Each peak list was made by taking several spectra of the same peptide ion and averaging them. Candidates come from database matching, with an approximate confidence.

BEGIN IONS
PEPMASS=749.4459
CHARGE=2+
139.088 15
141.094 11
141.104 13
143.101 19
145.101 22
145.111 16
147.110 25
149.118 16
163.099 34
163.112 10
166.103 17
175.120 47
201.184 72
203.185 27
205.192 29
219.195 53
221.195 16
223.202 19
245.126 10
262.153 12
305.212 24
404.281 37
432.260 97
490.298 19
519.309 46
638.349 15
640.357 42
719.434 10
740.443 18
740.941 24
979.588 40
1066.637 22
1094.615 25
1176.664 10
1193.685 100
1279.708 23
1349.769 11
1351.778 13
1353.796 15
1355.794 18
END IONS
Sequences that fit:
  [+304.2054]-VDK[+304.2054]DAVSR (high, 99%)
Modifications: an iTRAQ 8-plex tag on the N-terminus and an iTRAQ 8-plex tag on K3 | Calculated mass: 1496.8772 Da | Share of listed intensity explained: 39% | Backbone bonds with an ion: 5 of 7 | Protein's organism: Escherichia coli | Order not fixed by the main ion series: K3-D4, A5-V6
Interpreted peaks: 175.120 -> y_1 | 245.126 -> y_2-NH3 | 262.153 -> y_2 | 305.212 -> whole tag | 404.281 -> b_1 | 432.260 -> y_4 | 490.298 -> y_6++ | 519.309 -> b_2 | 740.443 -> precursor-H2O++ | 740.941 -> precursor-NH3++ | 979.588 -> y_6 | 1066.637 -> b_4 | 1094.615 -> y_7

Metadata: Species of origin: Escherichia coli. Fragmentation mode: HCD.